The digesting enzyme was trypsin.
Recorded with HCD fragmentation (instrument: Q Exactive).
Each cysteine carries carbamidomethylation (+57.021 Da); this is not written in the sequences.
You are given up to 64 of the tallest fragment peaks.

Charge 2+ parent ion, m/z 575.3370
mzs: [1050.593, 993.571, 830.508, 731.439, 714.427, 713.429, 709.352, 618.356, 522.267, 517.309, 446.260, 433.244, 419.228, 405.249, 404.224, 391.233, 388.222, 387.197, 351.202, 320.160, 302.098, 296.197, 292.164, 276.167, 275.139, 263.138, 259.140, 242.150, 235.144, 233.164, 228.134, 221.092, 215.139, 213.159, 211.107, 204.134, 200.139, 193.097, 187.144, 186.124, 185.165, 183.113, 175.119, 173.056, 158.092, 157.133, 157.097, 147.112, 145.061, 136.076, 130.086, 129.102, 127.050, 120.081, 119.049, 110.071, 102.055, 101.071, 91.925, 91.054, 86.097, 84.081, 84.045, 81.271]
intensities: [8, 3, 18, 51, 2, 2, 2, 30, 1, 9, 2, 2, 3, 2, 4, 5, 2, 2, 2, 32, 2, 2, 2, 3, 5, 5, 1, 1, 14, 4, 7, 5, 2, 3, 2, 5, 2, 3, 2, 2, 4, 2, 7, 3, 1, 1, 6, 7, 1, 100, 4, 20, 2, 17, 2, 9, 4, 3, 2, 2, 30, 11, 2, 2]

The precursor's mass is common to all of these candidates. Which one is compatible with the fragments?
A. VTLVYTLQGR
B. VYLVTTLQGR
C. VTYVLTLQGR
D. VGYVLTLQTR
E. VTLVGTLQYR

D

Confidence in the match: 99%
Explained peaks: 175.12 (y1), 276.17 (y2), 404.22 (y3), 517.31 (y4), 618.36 (y5), 731.44 (y6), 830.51 (y7), 993.57 (y8), 1050.59 (y9), 157.10 (b2), 320.16 (b3), 419.23 (b4), 158.09 (y1-NH3), 259.14 (y2-NH3), 387.20 (y3-NH3), 713.43 (y6-H2O), 129.10 (a2), 292.16 (a3), 391.23 (a4), 185.17 (int(VL-CO)), 187.14 (int(LT-CO)), 193.10 (int(GY-CO)), 213.16 (int(VL)), 215.14 (int(LT)), 221.09 (int(GY)), 235.14 (int(YV-CO)), 242.15 (int(LQ)), 263.14 (int(YV)), 433.24 (int(GYVL)), 84.05 (imm Q-NH3), 86.10 (imm L/I), 101.07 (imm Q), 136.08 (imm Y)